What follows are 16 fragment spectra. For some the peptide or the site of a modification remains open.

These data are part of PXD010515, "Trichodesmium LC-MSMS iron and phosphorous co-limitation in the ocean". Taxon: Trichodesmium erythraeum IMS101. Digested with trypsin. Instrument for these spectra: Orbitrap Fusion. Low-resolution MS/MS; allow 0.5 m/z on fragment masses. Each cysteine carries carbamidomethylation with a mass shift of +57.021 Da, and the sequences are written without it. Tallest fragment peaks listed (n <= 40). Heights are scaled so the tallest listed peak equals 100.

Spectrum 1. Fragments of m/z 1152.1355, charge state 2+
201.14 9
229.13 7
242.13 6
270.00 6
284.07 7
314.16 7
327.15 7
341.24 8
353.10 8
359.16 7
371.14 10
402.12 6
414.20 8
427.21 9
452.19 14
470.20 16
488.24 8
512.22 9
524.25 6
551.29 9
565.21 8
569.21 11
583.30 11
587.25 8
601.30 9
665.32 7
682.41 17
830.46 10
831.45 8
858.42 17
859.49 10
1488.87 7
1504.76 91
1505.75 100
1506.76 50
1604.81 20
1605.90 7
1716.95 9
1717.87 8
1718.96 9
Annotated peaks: {"y8+": 830.46, "y14+": 1504.76, "y16+": 1716.95, "b2+": 229.13, "b5+": 488.24, "b6+": 587.25, "y2-H2O+": 270.00, "b5-H2O+": 470.20, "b6-H2O+": 569.21, "b7-H2O+": 682.41, "a2+": 201.14, "a4+": 359.16, "y14+ 13C": 1505.75, "y16+ 13C": 1717.87}
Matches:
* VEGTTVLVPTNTNFATIASVIR (prob. 0.60)
* another sequence or form (prob. 0.40)

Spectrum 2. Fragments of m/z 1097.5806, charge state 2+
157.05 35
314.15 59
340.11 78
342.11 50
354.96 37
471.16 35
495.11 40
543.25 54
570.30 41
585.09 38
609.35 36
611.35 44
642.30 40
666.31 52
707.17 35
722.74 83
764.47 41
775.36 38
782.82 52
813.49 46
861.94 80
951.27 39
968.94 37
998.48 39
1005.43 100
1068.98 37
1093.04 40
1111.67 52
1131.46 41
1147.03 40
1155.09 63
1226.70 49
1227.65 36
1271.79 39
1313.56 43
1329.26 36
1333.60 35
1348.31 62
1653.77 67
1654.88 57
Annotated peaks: {"y7+": 813.49, "y9+": 998.48, "y10+": 1111.67, "y11+": 1226.70, "y12+": 1313.56, "y15+": 1653.77, "y18++": 1005.43, "b3+": 314.15, "a2+ or y1-H2O+": 157.05, "y11+ 13C": 1227.65, "y15+ 13C": 1654.88}
Matches:
* ALEINPENSDIANNLNIALR (prob. 0.90)

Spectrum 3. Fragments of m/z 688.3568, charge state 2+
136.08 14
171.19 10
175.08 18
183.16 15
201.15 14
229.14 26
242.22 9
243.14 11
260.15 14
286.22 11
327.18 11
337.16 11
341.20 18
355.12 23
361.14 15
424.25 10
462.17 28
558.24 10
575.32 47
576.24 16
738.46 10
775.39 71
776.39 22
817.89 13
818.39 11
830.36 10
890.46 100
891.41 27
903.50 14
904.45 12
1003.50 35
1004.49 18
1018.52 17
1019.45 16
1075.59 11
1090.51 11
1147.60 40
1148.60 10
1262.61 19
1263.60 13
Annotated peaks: {"y1+": 175.08, "y3+": 361.14, "y4+": 462.17, "y5+": 575.32, "y7+": 775.39, "y8+": 890.46, "y9+": 1003.50, "y10+": 1090.51, "y11+": 1147.60, "y12+": 1262.61, "b2+": 229.14, "y5-NH3+": 558.24, "b4-H2O+": 355.12, "a2+": 201.15, "b3+ or y2-H2O+": 286.22, "y5+ 13C": 576.24, "y7+ 13C": 776.39, "y8+ 13C": 891.41, "y9+ 13C": 1004.49, "y11+ 13C": 1148.60, "y12+ 13C": 1263.60}
Matches:
* LDGSLDSLLTGER (prob. 0.99)

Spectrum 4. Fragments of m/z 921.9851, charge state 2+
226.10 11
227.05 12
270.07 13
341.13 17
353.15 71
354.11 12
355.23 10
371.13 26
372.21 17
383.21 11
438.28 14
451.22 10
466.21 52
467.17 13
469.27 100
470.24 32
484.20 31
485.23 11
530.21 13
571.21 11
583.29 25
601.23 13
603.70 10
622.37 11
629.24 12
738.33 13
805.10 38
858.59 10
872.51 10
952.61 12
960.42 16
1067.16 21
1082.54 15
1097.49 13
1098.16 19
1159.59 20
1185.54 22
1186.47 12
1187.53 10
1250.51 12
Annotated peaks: {"y3+": 372.21, "y4+": 469.27, "y10+": 1097.49, "b3+": 270.07, "b4+": 371.13, "b5+": 484.20, "b6+": 583.29, "y4-H2O+": 451.22, "b4-H2O+": 353.15, "b5-H2O+": 466.21, "y4+ 13C": 470.24, "b5+ 13C": 485.23}
Matches:
* (-17.03)-QSATLVYPEGVFVPPQK (prob. 0.90)

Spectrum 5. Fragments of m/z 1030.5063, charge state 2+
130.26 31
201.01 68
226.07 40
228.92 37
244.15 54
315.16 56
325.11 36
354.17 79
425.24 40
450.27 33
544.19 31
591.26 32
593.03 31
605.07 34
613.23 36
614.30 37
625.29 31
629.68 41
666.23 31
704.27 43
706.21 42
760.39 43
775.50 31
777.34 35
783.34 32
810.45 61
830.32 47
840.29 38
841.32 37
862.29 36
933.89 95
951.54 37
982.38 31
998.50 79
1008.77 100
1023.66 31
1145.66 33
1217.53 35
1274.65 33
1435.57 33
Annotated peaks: {"y2+": 244.15, "y5+": 591.26, "y6+": 706.21, "y14++": 830.32, "b2+": 201.01, "y2-H2O+": 226.07}
Matches:
* EAVTPQQMQELVDM(+15.99)LSPK (prob. 0.90)

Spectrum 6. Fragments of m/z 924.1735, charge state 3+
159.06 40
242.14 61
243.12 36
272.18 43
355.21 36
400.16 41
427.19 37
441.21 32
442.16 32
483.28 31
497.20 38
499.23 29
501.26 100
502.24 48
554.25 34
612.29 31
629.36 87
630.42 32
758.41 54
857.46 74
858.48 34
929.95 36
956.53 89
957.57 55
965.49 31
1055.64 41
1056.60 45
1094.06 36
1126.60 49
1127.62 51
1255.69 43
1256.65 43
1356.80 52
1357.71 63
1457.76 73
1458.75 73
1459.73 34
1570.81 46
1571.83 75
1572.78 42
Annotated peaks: {"y4+": 501.26, "y5+": 629.36, "y6+": 758.41, "y7+": 857.46, "y8+": 956.53, "y9+": 1055.64, "y10+": 1126.60, "y11+": 1255.69, "y12+": 1356.80, "y13+": 1457.76, "y14+": 1570.81, "y17++": 929.95, "y18++": 965.49, "y21++": 1094.06, "b2+": 159.06, "b3+": 272.18, "b4+": 400.16, "b5-NH3+": 497.20, "y5+ 13C": 630.42, "y13+ 13C": 1458.75}
Matches:
* SALQNAGSIAGMVLTTEAVVVEKPEKK (prob. 0.99)

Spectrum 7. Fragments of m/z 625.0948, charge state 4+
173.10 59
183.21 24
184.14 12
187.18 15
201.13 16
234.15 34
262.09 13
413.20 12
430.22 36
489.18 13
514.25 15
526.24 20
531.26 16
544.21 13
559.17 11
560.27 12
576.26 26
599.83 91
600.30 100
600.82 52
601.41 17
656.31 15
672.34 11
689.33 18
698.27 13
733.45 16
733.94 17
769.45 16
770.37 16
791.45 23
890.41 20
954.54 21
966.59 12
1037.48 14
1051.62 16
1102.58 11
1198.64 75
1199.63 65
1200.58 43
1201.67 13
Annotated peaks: {"y2+": 234.15, "y4+": 430.22, "y11+": 1198.64, "y11++": 600.30, "y12++": 656.31, "y14++": 733.45, "b2+": 201.13, "b5+": 576.26, "b6+": 689.33, "y4-NH3+": 413.20, "y5-NH3+": 526.24, "b5-NH3+": 559.17, "b6-NH3+": 672.34, "a2+": 173.10, "y11+ 13C": 1199.63}
Matches:
* SLFNNLAAGGSGPIPTGFRPIPVSK (prob. 0.90)

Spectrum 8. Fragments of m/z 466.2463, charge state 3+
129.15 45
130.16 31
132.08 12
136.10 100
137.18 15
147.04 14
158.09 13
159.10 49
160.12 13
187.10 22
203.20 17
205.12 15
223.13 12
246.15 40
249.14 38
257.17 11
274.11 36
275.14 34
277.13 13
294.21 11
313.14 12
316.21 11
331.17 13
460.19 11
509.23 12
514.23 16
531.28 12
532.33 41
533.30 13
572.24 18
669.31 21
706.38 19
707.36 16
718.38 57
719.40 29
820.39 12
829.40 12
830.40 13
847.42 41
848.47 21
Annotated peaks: {"y1+": 147.04, "y2+": 275.14, "y5+": 532.33, "y6+": 718.38, "y7+": 847.42, "b2+": 277.13, "y1-H2O+": 129.15, "y2-H2O+": 257.17, "y7-H2O+": 829.40, "y7-NH3+": 830.40, "b5-H2O++": 331.17, "a2+": 249.14, "precursor-H2O+++": 460.19, "Y immonium": 136.10, "W immonium": 159.10, "y5+ 13C": 533.30, "y6+ 13C": 719.40, "y7+ 13C": 848.47}
Matches:
* LYSWEWGSIKK (prob. 0.99)

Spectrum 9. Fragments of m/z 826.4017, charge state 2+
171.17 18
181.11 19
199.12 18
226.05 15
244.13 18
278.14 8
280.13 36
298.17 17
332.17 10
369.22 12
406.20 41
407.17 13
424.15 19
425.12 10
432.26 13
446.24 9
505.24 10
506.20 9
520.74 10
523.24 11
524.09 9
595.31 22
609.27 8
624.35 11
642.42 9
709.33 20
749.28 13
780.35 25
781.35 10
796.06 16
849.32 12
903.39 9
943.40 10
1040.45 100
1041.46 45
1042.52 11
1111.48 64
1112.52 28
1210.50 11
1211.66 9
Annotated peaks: {"y4+": 432.26, "y5+": 595.31, "y7+": 780.35, "y9+": 1040.45, "y9++": 520.74, "y10+": 1111.48, "y11+": 1210.50, "b2+": 244.13, "b2-H2O+": 226.05, "b4-H2O+": 424.15, "b5-H2O+": 523.24, "y6+ or b7+": 709.33, "y8+ or b9+": 943.40, "y7+ 13C": 781.35, "y9+ 13C": 1041.46, "y10+ 13C": 1112.52, "y11+ 13C": 1211.66}
Matches:
* ENPTVAPYANYGEVK (prob. 0.99)

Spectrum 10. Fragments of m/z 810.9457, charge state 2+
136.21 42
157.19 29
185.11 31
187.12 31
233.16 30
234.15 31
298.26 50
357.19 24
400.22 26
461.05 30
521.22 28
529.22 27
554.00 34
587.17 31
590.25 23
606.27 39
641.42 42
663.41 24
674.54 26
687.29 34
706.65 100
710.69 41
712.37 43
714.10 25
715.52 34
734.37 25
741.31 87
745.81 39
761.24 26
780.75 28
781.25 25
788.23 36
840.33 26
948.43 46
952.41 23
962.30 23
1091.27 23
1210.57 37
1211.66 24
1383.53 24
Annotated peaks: {"y6+": 687.29, "y7+": 788.23, "y11+": 1210.57, "y11++": 606.27, "b2+": 185.11, "b3+": 298.26, "y3-NH3+": 357.19, "a2+": 157.19, "Y immonium": 136.21, "y11+ 13C": 1211.66}
Matches:
* IALLGDSYTEALQVK (prob. 0.90)

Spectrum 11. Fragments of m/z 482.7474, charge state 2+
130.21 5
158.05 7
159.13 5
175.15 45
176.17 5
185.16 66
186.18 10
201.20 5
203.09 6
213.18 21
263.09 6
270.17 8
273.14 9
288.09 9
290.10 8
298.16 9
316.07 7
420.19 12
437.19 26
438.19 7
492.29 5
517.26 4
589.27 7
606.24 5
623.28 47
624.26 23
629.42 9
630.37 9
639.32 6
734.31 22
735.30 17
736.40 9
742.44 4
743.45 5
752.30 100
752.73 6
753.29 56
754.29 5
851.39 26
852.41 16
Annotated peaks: {"y1+": 175.15, "y2+": 290.10, "y3+": 437.19, "y4+": 623.28, "y5+": 752.30, "y6+": 851.39, "b2+": 213.18, "y1-NH3+": 158.05, "y2-NH3+": 273.14, "y3-NH3+": 420.19, "y4-NH3+": 606.24, "y5-H2O+": 734.31, "a2+": 185.16, "W immonium": 159.13, "y3+ 13C": 438.19, "y4+ 13C": 624.26, "y6+ 13C": 852.41}
Matches:
* LVEWFDR (prob. 0.99)

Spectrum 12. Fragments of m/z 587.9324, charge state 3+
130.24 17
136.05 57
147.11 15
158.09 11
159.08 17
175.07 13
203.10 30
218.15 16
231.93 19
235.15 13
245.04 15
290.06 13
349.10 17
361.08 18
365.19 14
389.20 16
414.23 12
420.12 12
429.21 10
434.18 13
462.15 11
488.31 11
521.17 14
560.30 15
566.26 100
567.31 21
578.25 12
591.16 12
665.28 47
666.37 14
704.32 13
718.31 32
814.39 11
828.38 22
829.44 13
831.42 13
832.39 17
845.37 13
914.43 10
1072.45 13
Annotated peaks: {"y1+": 147.11, "y2+": 218.15, "y3+": 365.19, "y5+": 566.26, "y6+": 665.28, "y7+": 828.38, "y9+": 1072.45, "b4+": 462.15, "b5+": 591.16, "a2+": 203.10, "a4+": 434.18, "Y immonium": 136.05, "y5+ 13C": 567.31, "y6+ 13C": 666.37, "y7+ 13C": 829.44}
Matches:
* MVACEVDEYVSNFAK (prob. 0.99)

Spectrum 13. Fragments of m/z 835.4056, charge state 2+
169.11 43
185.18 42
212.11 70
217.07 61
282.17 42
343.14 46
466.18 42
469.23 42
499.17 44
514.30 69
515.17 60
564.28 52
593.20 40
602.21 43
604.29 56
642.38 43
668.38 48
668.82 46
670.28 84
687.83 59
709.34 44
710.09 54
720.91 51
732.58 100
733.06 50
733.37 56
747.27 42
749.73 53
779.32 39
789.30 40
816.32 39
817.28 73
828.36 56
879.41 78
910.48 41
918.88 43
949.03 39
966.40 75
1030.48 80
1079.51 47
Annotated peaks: {"y6+": 668.38, "y9+": 1030.48, "a2+": 217.07}
Matches:
* MINPALSQFGTTM(+15.99)SR (prob. 0.60)
* another sequence or form (prob. 0.40)

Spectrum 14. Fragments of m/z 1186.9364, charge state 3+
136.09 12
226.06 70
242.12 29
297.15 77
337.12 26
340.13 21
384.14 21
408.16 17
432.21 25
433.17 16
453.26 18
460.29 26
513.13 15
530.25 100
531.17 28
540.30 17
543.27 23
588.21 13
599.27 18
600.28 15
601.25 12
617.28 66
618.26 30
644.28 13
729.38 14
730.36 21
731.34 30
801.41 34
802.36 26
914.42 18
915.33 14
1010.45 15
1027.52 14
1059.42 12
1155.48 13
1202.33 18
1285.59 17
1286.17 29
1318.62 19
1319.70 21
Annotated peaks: {"y4+": 433.17, "y5+": 530.25, "y6+": 617.28, "y7+": 730.36, "y8+": 801.41, "y9+": 914.42, "y10+": 1027.52, "y11+": 1155.48, "y12+": 1318.62, "y23++": 1285.59, "b2+": 242.12, "y5-NH3+": 513.13, "y6-H2O+": 599.27, "y10-NH3+": 1010.45, "y24-H2O++": 1319.70, "Y immonium": 136.09, "y5+ 13C": 531.17, "y6+ 13C": 618.26}
Matches:
* IQPQAYTTSPQNIYINDGVHYQILALSPNGDK (prob. 0.90)

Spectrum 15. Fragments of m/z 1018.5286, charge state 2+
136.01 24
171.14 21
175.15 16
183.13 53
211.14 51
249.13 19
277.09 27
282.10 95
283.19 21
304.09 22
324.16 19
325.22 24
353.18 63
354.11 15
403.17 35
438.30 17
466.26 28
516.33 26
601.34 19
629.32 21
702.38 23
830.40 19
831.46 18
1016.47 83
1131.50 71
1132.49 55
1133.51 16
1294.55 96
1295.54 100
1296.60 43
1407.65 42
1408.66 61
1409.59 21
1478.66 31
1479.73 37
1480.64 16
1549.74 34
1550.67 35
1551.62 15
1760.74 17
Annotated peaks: {"y1+": 175.15, "y2+": 304.09, "y3+": 403.17, "y4+": 516.33, "y5+": 702.38, "y6+": 830.40, "y8+": 1016.47, "y9+": 1131.50, "y10+": 1294.55, "y11+": 1407.65, "y12+": 1478.66, "y13+": 1549.74, "b2+": 277.09, "b6+": 629.32, "a2+": 249.13, "a6+": 601.34, "y9+ 13C": 1132.49, "y13+ 13C": 1550.67}
Matches:
* YLPLAALYDGEQWLVER (prob. 0.99)

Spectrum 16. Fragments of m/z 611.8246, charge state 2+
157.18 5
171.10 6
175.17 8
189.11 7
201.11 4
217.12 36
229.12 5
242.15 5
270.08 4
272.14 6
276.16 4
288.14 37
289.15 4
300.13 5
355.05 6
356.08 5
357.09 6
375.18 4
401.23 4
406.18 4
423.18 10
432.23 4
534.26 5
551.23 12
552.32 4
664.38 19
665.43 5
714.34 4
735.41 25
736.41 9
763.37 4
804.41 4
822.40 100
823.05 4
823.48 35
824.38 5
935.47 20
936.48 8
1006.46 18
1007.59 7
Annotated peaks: {"y1+": 175.17, "y2+": 276.16, "y3+": 423.18, "y4+": 551.23, "y5+": 664.38, "y6+": 735.41, "y7+": 822.40, "y8+": 935.47, "y9+": 1006.46, "b2+": 217.12, "b3+": 288.14, "b4+": 401.23, "y1-H2O+": 157.18, "y3-NH3+": 406.18, "y4-NH3+": 534.26, "y7-H2O+": 804.41, "b3-H2O+": 270.08, "a2+": 189.11, "y4+ 13C": 552.32, "y5+ 13C": 665.43, "y6+ 13C": 736.41, "y8+ 13C": 936.48, "y9+ 13C": 1007.59}
Matches:
* TDALSALQFTR (prob. 0.99)